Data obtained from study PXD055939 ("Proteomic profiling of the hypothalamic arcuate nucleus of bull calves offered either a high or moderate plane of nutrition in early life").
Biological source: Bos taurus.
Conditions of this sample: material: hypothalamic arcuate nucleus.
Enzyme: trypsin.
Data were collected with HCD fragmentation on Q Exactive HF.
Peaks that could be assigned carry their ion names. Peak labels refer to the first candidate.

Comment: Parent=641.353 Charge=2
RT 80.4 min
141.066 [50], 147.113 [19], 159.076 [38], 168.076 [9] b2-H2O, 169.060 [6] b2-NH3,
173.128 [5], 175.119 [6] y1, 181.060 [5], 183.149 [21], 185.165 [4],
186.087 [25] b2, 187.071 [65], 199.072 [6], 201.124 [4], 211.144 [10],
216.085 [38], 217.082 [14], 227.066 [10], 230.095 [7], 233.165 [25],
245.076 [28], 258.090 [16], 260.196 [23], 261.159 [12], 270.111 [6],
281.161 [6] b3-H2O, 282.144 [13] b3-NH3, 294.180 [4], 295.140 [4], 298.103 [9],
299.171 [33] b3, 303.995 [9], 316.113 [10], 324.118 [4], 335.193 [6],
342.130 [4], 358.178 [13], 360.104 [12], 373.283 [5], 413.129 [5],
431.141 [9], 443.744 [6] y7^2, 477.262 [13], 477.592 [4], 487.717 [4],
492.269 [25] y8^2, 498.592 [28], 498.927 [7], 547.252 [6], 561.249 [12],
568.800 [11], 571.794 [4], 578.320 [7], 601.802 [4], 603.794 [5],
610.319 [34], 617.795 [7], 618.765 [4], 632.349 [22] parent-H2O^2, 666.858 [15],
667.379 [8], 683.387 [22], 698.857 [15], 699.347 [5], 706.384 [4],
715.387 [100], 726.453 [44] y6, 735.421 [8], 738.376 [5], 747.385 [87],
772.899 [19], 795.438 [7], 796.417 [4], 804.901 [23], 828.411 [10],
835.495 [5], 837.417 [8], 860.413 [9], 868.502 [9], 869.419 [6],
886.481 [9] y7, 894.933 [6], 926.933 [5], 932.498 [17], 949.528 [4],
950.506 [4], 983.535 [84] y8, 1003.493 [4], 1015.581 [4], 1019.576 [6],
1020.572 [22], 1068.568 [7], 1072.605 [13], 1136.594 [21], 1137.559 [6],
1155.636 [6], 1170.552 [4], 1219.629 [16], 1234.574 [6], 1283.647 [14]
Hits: {"QGLPC(cam)PEVLLR": "98%"}
Modified residues: carbamidomethylation on C5; Chemical formula: C56H96N16O16S; Cleavages seen: 5 of 10; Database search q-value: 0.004; Protein: BAI1 associated protein 3 (BAIAP3, A0AAA9TLY5); Taxon: Bos taurus; Residues whose order the peaks leave open: Q1-G2, P6-L10